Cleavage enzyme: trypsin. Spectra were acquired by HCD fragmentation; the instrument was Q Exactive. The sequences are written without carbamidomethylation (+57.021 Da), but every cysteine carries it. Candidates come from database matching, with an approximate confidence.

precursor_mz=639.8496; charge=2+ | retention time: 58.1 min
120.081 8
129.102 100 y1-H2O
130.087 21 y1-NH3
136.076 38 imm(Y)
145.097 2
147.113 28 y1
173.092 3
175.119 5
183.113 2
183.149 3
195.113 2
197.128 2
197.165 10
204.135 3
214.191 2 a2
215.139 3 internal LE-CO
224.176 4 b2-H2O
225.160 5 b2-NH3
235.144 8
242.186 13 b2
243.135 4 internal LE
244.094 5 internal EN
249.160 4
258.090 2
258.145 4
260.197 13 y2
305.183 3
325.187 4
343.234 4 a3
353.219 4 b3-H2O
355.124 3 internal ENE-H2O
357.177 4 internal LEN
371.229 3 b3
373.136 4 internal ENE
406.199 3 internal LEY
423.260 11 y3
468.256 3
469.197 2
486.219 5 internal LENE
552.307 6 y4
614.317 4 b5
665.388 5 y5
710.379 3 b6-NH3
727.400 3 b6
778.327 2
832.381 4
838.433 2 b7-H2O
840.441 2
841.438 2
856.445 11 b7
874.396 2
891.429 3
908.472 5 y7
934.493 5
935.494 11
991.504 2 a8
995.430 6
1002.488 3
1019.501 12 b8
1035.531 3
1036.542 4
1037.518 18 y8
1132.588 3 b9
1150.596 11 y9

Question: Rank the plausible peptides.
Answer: KLENELEYLK
Certainty: secure
Lower-ranked matches: -